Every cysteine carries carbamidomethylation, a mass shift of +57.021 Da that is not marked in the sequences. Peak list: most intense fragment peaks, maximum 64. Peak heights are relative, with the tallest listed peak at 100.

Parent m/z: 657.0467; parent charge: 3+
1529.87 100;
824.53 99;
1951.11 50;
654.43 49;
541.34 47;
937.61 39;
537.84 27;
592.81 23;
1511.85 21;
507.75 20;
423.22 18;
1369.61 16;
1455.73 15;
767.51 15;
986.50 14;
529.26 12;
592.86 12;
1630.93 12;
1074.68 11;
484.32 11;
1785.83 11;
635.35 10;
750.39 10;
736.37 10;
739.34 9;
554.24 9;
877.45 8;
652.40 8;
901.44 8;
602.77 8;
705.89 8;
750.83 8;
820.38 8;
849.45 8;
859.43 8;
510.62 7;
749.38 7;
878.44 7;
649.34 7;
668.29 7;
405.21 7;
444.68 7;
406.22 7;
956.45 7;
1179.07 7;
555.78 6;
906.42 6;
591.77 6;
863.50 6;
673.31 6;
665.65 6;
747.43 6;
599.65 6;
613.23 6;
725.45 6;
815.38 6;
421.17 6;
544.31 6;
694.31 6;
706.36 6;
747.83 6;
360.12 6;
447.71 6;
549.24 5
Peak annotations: 484.32 -> y4 | 541.34 -> y5 | 654.43 -> y6 | 767.51 -> y7 | 824.53 -> y8 | 937.61 -> y9 | 1074.68 -> y10 | 537.84 -> y10 2+ | 652.40 -> y12 2+ | 1529.87 -> y14 | 1630.93 -> y15 | 544.31 -> y15 3+ | 1511.85 -> y14-H2O | 863.50 -> y16-H2O 2+ | 423.22 -> b4-NH3 | 749.38 -> b7-H2O | 877.45 -> b8-H2O | 507.75 -> b9-H2O 2+ | 592.81 -> b11-H2O 2+ | 649.34 -> b12-H2O 2+ | 705.89 -> b13-H2O 2+
Peptide: QPLTPETQHLGILGPVLR
Probability: 99%
Calculated mass: 1968.1156 Da; Precursor error: +1.3 ppm; Share of listed intensity explained: 59%; Bonds covered: 10 of 17

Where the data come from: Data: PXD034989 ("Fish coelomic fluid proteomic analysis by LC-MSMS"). The digest was prepared with trypsin. Acquisition was done on timsTOF Pro.